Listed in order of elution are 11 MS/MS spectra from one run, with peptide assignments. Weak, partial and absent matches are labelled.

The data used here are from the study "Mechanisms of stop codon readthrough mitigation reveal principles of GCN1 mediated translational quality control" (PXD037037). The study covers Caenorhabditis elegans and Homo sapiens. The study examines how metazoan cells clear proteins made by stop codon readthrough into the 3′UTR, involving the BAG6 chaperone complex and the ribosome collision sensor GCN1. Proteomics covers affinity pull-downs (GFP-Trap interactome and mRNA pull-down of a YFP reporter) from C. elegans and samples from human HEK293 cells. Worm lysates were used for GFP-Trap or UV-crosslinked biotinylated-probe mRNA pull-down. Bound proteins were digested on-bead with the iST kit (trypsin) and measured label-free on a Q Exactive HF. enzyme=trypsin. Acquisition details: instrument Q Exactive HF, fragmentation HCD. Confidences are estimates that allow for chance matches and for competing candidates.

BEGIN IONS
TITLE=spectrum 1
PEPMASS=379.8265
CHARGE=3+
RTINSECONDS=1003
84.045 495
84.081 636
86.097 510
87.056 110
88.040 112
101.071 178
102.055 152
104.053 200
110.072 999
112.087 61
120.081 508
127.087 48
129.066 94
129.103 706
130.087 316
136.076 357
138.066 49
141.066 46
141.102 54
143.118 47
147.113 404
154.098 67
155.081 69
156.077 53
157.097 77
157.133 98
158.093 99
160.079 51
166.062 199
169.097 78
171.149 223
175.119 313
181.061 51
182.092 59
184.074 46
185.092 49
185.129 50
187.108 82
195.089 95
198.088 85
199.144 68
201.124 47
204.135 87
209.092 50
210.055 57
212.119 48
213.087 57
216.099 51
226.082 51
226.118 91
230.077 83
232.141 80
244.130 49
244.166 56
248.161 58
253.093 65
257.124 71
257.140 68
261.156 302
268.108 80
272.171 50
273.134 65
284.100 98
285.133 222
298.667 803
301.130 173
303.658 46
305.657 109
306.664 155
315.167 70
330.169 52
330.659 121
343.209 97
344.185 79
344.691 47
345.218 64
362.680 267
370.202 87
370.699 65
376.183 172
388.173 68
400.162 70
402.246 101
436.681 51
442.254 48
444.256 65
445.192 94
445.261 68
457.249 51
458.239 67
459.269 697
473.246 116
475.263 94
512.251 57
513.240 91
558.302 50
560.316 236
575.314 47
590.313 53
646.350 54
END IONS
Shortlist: {"M(+15.99)TNDFHN(+0.98)NK": "probable, 95%"}
Precursor error: +1.8 ppm; Protein match: Small ribosomal subunit protein eS17 (rps-17, O01692); Observed mass: 1136.458 Da; Residues the ladder does not order: M1-T2
Fragment matches: 84.08 is immonium K-NH3 | 87.06 is immonium N | 88.04 is immonium D | 104.05 is immonium M | 110.07 is immonium H | 120.08 is immonium F | 129.10 is y1-H2O+ | 130.09 is y1-NH3+ | 147.11 is y1+ | 185.09 is b2-CH4SO+ | 244.13 is y2-NH3+ | 257.12 is y4++ | 261.16 is y2+ | 330.66 is y5++ | 376.18 is y3+ | 388.17 is y6++ | 400.16 is DFH internal | 436.68 is y7-NH3++ | 445.19 is y7++ | 513.24 is y4+

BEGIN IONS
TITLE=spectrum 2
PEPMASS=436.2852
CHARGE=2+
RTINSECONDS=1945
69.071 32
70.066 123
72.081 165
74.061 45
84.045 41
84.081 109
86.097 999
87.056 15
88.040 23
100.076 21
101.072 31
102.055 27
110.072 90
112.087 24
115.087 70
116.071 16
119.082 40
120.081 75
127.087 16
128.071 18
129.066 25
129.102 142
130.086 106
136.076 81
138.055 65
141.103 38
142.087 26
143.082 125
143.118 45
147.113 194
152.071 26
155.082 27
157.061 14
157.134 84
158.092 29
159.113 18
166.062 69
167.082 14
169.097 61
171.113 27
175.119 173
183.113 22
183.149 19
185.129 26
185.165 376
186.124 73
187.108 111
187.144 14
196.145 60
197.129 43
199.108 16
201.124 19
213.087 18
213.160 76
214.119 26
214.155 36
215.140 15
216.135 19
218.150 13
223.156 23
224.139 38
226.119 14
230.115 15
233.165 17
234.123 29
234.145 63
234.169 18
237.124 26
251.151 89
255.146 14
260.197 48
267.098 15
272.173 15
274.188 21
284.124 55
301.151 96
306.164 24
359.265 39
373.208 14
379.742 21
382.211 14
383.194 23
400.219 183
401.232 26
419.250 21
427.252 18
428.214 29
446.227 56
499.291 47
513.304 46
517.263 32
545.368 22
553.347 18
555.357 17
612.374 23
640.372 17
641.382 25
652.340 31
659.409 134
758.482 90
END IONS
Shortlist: {"IVNK(+58.01)VIK": "likely, 75%", "anything else": "unlikely, 25%"}
Observed mass: 870.556 Da
Fragment matches: 72.08 is immonium V | 84.08 is immonium K-NH3 | 86.10 is immonium L/I | 87.06 is immonium N | 129.10 is y1-H2O+ | 130.09 is y1-NH3+ | 147.11 is y1+ | 185.17 is a2+ | 213.16 is b2+ | 260.20 is y2+ | 359.27 is y3+ | 379.74 is y6++ | 400.22 is VNK(+58.01) internal | 499.29 is VNK(+58.01)V internal | 513.30 is b4+ | 545.37 is y4+ | 612.37 is b5+ | 659.41 is y5+ | 758.48 is y6+

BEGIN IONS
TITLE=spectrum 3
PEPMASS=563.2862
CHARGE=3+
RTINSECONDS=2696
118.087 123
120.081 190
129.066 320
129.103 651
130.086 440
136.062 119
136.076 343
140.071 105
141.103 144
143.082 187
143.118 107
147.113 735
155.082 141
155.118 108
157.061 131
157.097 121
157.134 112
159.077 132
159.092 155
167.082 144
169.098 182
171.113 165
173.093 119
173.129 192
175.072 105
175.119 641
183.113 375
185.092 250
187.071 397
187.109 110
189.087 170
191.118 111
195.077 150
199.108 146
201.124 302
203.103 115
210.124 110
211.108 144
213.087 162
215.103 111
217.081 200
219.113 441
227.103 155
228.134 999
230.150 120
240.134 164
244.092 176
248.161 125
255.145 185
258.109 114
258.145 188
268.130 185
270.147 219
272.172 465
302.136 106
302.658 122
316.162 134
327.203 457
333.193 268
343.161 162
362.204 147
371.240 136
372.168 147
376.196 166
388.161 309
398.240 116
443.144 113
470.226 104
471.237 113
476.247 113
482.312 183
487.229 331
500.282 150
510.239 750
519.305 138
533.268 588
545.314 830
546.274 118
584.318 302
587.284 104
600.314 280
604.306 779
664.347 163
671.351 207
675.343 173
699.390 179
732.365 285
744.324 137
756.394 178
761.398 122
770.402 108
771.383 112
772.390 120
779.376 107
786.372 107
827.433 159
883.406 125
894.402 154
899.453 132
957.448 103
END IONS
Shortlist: {"YAH(+15.99)VIVAGEGAAGNNTK": "likely, 70%", "anything else": "unlikely, 30%"}
Observed mass: 1686.837 Da
Fragment matches: 129.10 is y1-H2O+ | 130.09 is y1-NH3+ | 136.08 is immonium Y | 147.11 is y1+ | 173.09 is y3-NH3++ | 228.13 is VAG internal | 230.15 is y2-H2O+ | 244.09 is GEG internal | 248.16 is y2+ | 258.11 is AGE internal | 302.66 is y6++ | 362.20 is y3+ | 388.16 is b3+ | 476.25 is y4+ | 487.23 is b4+ | 533.27 is y5+ | 587.28 is y6-NH3+ | 600.31 is b5+ | 604.31 is y6+ | 675.34 is y7+ | 699.39 is b6+ | 732.37 is y8+

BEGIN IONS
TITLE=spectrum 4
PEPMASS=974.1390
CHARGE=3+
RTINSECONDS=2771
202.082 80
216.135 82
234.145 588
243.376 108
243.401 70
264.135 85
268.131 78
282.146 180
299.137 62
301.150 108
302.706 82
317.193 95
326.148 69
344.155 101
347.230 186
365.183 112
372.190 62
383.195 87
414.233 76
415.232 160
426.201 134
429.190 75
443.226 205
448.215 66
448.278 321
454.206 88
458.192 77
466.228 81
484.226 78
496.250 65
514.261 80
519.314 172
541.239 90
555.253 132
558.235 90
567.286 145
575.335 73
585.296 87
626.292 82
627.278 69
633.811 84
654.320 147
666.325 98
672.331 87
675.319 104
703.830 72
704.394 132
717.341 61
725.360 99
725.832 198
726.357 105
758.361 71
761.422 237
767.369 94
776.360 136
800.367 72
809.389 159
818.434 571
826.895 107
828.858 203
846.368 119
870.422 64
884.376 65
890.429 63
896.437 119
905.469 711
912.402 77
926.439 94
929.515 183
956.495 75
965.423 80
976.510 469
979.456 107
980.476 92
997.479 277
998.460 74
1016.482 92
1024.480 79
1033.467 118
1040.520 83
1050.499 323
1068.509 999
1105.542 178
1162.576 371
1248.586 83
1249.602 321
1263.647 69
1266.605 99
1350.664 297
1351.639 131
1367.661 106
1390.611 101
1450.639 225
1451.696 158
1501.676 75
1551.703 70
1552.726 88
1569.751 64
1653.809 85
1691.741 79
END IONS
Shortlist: {"AASNVAASHSTAPTTTTTSGEASGGGQATISK via the M+1 peak": "confident, 99%"}
Protein match: PB1 domain-containing protein (hpo-35, Q93726); Observed mass: 2919.395 Da (M+1 peak); Residues the ladder does not order: A1-N4, P13-T14, G26-Q27, S31-K32
Fragment matches: 202.08 is SN internal | 216.14 is y2-H2O+ | 234.15 is y2+ | 301.15 is SNV internal | 326.15 is b4-H2O+ | 344.16 is b4+ | 347.23 is y3+ | 372.19 is ASNV internal | 414.23 is QATI internal | 415.23 is a5+ | 426.20 is b5-NH3+ | 443.23 is b5+ | 448.28 is y4+ | 496.25 is b6-H2O+ | 514.26 is b6+ | 519.31 is y5+ | 567.29 is b7-H2O+ | 585.30 is b7+ | 633.81 is b14++ | 654.32 is b8-H2O+ | 672.33 is b8+ | 675.32 is b15-H2O++ | 704.39 is y7+ | 717.34 is y16-H2O++ | 726.36 is y16++ | 761.42 is y8+ | 776.36 is b17-H2O++ | 809.39 is b9+ | 818.43 is y9+ | 826.90 is b18-H2O++ | 870.42 is b19-H2O++ | 896.44 is b10+ | 905.47 is y10+ | 926.44 is y20++ | 976.51 is y11+ | 979.46 is b11-H2O+ | 997.48 is b11+ | 1050.50 is b12-H2O+ | 1068.51 is b12+ | 1105.54 is y12+ | 1162.58 is y13+ | 1248.59 is b14-H2O+ | 1249.60 is y14+ | 1266.61 is b14+ | 1350.66 is y15+ | 1367.66 is b15+ | 1451.70 is y16+ | 1552.73 is y17+ | 1569.75 is b17+ | 1653.81 is y18+

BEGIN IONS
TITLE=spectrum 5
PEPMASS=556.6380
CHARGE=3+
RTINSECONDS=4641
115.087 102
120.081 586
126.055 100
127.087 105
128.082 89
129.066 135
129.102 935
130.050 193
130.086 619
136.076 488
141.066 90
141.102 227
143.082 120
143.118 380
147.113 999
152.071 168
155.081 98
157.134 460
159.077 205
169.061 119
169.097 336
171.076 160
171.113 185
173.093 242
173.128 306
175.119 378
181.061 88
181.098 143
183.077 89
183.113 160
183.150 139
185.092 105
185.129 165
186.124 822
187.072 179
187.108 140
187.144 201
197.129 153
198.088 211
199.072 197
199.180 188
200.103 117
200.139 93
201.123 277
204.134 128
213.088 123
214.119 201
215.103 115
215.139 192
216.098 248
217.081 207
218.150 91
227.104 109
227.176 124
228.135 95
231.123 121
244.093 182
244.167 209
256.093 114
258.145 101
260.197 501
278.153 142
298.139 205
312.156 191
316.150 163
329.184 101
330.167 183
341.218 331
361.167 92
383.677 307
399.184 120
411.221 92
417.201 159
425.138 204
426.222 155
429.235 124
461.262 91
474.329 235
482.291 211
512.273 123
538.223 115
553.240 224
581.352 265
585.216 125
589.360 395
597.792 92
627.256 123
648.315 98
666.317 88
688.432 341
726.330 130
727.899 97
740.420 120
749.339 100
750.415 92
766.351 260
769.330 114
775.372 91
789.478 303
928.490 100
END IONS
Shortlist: {"NVKHN(+0.98)GDLTVDTIIK": "probable, 95%"}
Precursor error: +1.9 ppm; Protein match: Large ribosomal subunit protein uL11 (rpl-12, P61866); Observed mass: 1666.892 Da; Residues the ladder does not order: N1-V2, K3-D7
Fragment matches: 129.10 is y1-H2O+ | 130.09 is y1-NH3+ | 147.11 is y1+ | 186.12 is a2+ | 187.14 is y3++ | 214.12 is b2+ | 260.20 is y2+ | 298.14 is TVD-H2O internal | 312.16 is DLT-H2O internal | 316.15 is TVD internal | 330.17 is DLT internal | 383.68 is b7++ | 417.20 is TVDT internal | 429.24 is DLTV internal | 461.26 is b4-H2O+ | 474.33 is y4+ | 589.36 is y5+ | 597.79 is b11++ | 648.32 is b12++ | 688.43 is y6+ | 727.90 is y13++ | 766.35 is b7+ | 789.48 is y7+

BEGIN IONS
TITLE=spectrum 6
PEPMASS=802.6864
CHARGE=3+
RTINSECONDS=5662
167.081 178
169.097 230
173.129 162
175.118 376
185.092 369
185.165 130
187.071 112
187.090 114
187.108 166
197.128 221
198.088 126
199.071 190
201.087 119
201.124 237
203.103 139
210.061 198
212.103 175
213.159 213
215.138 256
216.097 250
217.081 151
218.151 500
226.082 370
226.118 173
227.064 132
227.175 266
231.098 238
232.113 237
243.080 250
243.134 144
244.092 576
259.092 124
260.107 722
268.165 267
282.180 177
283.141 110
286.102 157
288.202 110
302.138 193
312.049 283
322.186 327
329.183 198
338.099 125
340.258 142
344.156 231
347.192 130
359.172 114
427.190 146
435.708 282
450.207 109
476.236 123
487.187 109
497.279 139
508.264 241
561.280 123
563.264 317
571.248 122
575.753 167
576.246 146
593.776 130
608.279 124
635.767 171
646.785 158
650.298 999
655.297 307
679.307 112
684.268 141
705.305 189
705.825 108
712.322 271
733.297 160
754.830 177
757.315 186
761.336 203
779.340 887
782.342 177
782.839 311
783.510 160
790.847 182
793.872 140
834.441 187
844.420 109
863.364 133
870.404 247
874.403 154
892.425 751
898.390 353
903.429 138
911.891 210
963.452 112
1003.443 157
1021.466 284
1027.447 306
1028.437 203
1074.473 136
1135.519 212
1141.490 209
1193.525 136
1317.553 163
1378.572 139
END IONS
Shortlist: {"IAHWM(+15.99)GWENENELESSEEAK via the M+1 peak": "probable, 95%"}
Protein match: Mitochondrial Ribosomal Protein, Small (mrps-30, O61818); Observed mass: 2405.037 Da (M+1 peak); Residues the ladder does not order: I1-H3, A19-K20
Fragment matches: 201.12 is y2-NH3+ | 218.15 is y2+ | 322.19 is b3+ | 329.18 is y3-H2O+ | 347.19 is y3+ | 476.24 is y4+ | 508.26 is b4+ | 563.26 is y5+ | 571.25 is b9++ | 635.77 is b10++ | 650.30 is y6+ | 655.30 is b5+ | 684.27 is b11-NH3++ | 712.32 is b6+ | 757.32 is b12++ | 761.34 is y7-H2O+ | 779.34 is y7+ | 870.40 is a7+ | 874.40 is y8-H2O+ | 892.43 is y8+ | 898.39 is b7+ | 963.45 is b8-CH4SO+ | 1003.44 is y9-H2O+ | 1021.47 is y9+ | 1027.45 is b8+ | 1135.52 is y10+ | 1141.49 is b9+ | 1378.57 is y12+

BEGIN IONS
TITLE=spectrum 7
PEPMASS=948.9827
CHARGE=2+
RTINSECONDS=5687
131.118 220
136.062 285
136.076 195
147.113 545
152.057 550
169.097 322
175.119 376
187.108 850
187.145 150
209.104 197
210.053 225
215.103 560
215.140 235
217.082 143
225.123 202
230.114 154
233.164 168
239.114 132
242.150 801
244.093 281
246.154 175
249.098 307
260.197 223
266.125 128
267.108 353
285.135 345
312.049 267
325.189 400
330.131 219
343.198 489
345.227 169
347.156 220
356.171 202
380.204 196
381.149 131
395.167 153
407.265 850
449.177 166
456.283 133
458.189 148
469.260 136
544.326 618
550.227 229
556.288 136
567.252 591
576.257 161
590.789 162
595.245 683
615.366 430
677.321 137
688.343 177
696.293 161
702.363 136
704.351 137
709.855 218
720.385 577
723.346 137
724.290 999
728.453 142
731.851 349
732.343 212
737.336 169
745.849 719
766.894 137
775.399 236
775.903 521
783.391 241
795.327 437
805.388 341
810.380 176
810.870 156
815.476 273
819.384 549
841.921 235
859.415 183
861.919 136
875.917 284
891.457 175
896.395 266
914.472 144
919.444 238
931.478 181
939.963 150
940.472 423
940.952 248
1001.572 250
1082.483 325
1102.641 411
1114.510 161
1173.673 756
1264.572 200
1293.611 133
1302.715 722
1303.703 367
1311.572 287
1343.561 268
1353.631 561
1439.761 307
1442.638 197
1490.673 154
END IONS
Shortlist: {"DVDQHEATK(+58.01)SIAHFLK": "likely, 75%", "anything else": "unlikely, 25%"}
Observed mass: 1895.951 Da
Fragment matches: 147.11 is y1+ | 187.11 is a2+ | 209.10 is AH internal | 215.10 is b2+ | 239.11 is HE-CO internal | 244.09 is DQ internal | 249.10 is HE-H2O internal | 260.20 is y2+ | 266.13 is QH internal | 267.11 is HE internal | 285.14 is HF internal | 330.13 is b3+ | 356.17 is AHF internal | 395.17 is QHE internal | 407.27 is y3+ | 458.19 is b4+ | 544.33 is y4+ | 567.25 is a5+ | 576.26 is b10-H2O++ | 595.25 is b5+ | 615.37 is y5+ | 677.32 is b12++ | 696.29 is a6+ | 720.39 is y12++ | 724.29 is b6+ | 728.45 is y6+ | 737.34 is b13-NH3++ | 745.85 is b13++ | 775.40 is y13-H2O++ | 775.90 is y13-NH3++ | 795.33 is b7+ | 810.38 is b14-H2O++ | 810.87 is b14-NH3++ | 815.48 is y7+ | 819.38 is b14++ | 841.92 is y14++ | 875.92 is b15++ | 891.46 is y15++ | 939.96 is parent-H2O++ | 940.47 is parent-NH3++ | 1001.57 is y8+ | 1082.48 is b9+ | 1102.64 is y9+ | 1173.67 is y10+ | 1264.57 is b11-H2O+ | 1302.72 is y11+ | 1353.63 is b12+ | 1439.76 is y12+ | 1490.67 is b13+

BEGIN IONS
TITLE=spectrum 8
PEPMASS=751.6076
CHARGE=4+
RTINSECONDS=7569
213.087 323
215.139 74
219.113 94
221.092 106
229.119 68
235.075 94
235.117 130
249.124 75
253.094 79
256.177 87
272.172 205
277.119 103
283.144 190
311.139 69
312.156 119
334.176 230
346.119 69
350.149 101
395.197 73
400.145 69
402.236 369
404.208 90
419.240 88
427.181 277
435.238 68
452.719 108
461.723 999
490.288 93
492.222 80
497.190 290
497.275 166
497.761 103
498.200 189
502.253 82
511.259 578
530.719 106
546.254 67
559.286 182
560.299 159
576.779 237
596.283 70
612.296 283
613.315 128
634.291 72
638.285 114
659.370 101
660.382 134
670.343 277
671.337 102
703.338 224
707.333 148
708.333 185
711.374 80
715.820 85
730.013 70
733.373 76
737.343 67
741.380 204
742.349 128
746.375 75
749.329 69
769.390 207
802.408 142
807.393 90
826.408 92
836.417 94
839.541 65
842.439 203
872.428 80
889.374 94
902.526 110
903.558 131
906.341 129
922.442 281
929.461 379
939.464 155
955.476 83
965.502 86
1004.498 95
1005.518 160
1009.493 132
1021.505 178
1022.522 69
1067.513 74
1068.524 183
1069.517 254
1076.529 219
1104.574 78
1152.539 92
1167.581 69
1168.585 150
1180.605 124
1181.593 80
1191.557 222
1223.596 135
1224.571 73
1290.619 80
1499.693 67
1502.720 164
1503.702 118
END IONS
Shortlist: {"RVPHTSEDVMAFEPDVDFSTAGGHFPR via the M+2 peak": "confident, 99%"}
Protein match: Acetyl-coenzyme A transporter 1 (CELE_T26C5.3, Q22816); Observed mass: 3002.401 Da (M+2 peak); Residues the ladder does not order: R1-V2, P3-H4, T5-E7, F12-E13, G23-H24, P26-R27
Fragment matches: 213.09 is PD internal | 219.11 is AF internal | 235.12 is PH internal | 249.12 is FE-CO internal | 256.18 is b2+ | 272.17 is y2+ | 277.12 is FE internal | 312.16 is PDV internal | 404.21 is b7++ | 419.24 is y3+ | 427.18 is PDVD internal | 435.24 is VPHT internal | 452.72 is b8-H2O++ | 461.72 is b8++ | 490.29 is b4+ | 502.25 is b9-H2O++ | 511.26 is b9++ | 576.78 is b10++ | 596.28 is y11++ | 612.30 is b11++ | 613.32 is y5+ | 670.34 is y6+ | 703.34 is y13++ | 741.38 is y7+ | 842.44 is y8+ | 922.44 is b8+ | 929.46 is y9+ | 1021.51 is b9+ | 1076.53 is y10+ | 1152.54 is b10+ | 1191.56 is y11+ | 1223.60 is b11+ | 1290.62 is y12+ | 1499.69 is b13+ | 1502.72 is y14+

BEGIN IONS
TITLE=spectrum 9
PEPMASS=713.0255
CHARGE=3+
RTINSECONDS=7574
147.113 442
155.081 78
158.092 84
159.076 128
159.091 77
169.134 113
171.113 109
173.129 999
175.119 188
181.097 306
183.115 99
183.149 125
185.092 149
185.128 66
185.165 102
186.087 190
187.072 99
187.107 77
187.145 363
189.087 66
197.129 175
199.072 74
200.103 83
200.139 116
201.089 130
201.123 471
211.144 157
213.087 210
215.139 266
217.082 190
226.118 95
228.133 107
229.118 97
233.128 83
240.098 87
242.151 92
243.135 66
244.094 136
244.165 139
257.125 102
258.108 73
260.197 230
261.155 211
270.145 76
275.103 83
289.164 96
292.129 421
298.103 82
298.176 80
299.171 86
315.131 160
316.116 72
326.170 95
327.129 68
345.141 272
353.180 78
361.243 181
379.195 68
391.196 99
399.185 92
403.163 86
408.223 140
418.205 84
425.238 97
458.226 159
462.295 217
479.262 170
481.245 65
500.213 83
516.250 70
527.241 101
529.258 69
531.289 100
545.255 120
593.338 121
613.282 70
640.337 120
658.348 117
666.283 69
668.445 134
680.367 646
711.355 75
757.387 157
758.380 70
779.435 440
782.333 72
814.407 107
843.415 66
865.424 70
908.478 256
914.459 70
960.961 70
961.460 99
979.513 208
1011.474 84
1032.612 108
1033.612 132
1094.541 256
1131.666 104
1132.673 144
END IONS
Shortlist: {"SLSEQLANAQDAEVSMTTLK via the M+1 peak": "confident, 99%"}
Protein match: Dynein regulatory complex subunit 4 (CELE_Y18D10A.11, Q9XW20); Observed mass: 2136.055 Da (M+1 peak); Residues the ladder does not order: S1-L2, S3-Q5, A7-N8
Fragment matches: 147.11 is y1+ | 173.13 is a2+ | 183.12 is b2-H2O+ | 201.12 is b2+ | 257.13 is ANA internal | 260.20 is y2+ | 270.15 is b3-H2O+ | 298.10 is DAE-H2O internal | 299.17 is LAN internal | 315.13 is AQD internal | 316.12 is DAE internal | 327.13 is SEQ-H2O internal | 345.14 is SEQ internal | 361.24 is y3+ | 399.19 is b4-H2O+ | 458.23 is LSEQ internal | 462.30 is y4+ | 527.24 is b5-H2O+ | 545.26 is b5+ | 593.34 is y5+ | 640.34 is b6-H2O+ | 658.35 is b6+ | 680.37 is y6+ | 779.44 is y7+ | 843.42 is b8+ | 908.48 is y8+ | 914.46 is b9+ | 979.51 is y9+ | 1094.54 is y10+

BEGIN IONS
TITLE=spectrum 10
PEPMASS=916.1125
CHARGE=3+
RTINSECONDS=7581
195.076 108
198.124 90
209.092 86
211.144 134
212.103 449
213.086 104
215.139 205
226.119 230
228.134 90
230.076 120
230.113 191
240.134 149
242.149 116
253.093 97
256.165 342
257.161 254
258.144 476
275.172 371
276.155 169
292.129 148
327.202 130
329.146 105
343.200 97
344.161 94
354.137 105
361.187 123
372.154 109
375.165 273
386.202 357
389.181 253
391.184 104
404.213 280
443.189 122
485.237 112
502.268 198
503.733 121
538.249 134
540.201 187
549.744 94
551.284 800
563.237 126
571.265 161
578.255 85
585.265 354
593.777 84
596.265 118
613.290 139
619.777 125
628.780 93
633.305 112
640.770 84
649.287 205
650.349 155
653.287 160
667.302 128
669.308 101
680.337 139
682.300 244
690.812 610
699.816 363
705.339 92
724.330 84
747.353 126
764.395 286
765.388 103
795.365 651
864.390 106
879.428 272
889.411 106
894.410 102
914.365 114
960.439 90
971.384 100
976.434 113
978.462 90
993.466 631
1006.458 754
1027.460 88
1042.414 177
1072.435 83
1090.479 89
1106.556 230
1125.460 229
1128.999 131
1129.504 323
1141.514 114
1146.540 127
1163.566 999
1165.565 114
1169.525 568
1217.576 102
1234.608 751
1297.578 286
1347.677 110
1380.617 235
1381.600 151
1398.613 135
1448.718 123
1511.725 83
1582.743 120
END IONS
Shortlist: {"AAIADTHDPNYQTLAGLNDNVFEQK via the M+1 peak": "confident, 99%"}
Protein match: Dauer Up-Regulated (CELE_F27C1.3, P91282); Observed mass: 2745.316 Da (M+1 peak); Residues the ladder does not order: A1-I3, D5-H7, P9-N10, Q24-K25
Fragment matches: 212.10 is PN internal | 213.09 is DP internal | 215.14 is TL internal | 228.13 is LN internal | 230.08 is ND internal | 230.11 is QT internal | 242.15 is LAG internal | 253.09 is HD internal | 256.17 is b3+ | 257.16 is y2-H2O+ | 258.14 is y2-NH3+ | 275.17 is y2+ | 292.13 is YQ internal | 327.20 is b4+ | 329.15 is DNV internal | 343.20 is QTL internal | 361.19 is NVF internal | 375.17 is PNY internal | 386.20 is y3-H2O+ | 389.18 is b8-H2O++ | 404.21 is y3+ | 443.19 is NDNV internal | 503.73 is b10++ | 551.28 is y4+ | 585.27 is b11++ | 640.77 is b12-NH3++ | 649.29 is b12++ | 650.35 is y5+ | 680.34 is b7+ | 690.81 is b13-H2O++ | 699.82 is b13++ | 764.40 is y6+ | 795.37 is b8+ | 879.43 is y7+ | 976.43 is y8-NH3+ | 978.46 is a10+ | 993.47 is y8+ | 1006.46 is b10+ | 1106.56 is y9+ | 1146.54 is y10-NH3+ | 1163.57 is y10+ | 1169.53 is b11+ | 1217.58 is y11-NH3+ | 1234.61 is y11+ | 1297.58 is b12+ | 1347.68 is y12+ | 1380.62 is b13-H2O+ | 1381.60 is b13-NH3+ | 1398.61 is b13+ | 1448.72 is y13+ | 1511.73 is b14+ | 1582.74 is b15+

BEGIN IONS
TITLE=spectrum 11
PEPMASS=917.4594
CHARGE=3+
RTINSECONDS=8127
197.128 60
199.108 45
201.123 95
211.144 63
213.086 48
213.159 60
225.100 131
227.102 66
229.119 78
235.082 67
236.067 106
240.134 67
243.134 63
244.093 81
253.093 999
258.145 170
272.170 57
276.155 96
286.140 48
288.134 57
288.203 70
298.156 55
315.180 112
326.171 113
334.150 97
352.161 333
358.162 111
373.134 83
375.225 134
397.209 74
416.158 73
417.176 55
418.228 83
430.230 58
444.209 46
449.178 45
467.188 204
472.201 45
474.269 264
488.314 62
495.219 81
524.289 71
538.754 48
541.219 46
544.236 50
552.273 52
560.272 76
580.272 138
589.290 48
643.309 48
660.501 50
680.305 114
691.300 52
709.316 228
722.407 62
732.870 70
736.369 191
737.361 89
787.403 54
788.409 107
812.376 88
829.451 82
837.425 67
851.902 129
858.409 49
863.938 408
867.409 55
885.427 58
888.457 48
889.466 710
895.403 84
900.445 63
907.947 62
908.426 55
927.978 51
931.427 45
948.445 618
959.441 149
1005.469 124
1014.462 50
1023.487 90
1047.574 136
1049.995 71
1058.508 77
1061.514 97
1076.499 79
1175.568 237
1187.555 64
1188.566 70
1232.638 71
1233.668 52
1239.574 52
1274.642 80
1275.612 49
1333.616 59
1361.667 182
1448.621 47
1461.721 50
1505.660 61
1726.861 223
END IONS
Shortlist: {"DHVDLEWKPPANDGGAPIDAYIVEK via the M+1 peak": "confident, 99%"}
Protein match: Twitchin (unc-22, Q23551); Observed mass: 2749.356 Da (M+1 peak); Residues the ladder does not order: D1-H2, P9-A11, N12-D13, G14-A16, P17-I18, E24-K25
Fragment matches: 201.12 is DL-CO internal | 211.14 is PI internal | 213.16 is IV internal | 225.10 is a2+ | 229.12 is DL internal | 235.08 is b2-H2O+ | 243.13 is LE internal | 253.09 is b2+ | 258.15 is y2-H2O+ | 276.16 is y2+ | 315.18 is WK internal | 326.17 is PID internal | 334.15 is b3-H2O+ | 352.16 is b3+ | 358.16 is DLE internal | 375.23 is y3+ | 397.21 is APID internal | 449.18 is b4-H2O+ | 467.19 is b4+ | 488.31 is y4+ | 495.22 is PPAND internal | 524.29 is y9++ | 544.24 is DLEW internal | 560.27 is PIDAY internal | 580.27 is b5+ | 691.30 is b6-H2O+ | 709.32 is b6+ | 722.41 is y6+ | 837.43 is y7+ | 851.90 is b16++ | 863.94 is y17++ | 895.40 is b7+ | 927.98 is y18++ | 948.45 is b18-NH3++ | 1005.47 is b8-H2O+ | 1023.49 is b8+ | 1047.57 is y9+ | 1050.00 is b20++ | 1232.64 is y12+ | 1461.72 is y14+ | 1726.86 is y17+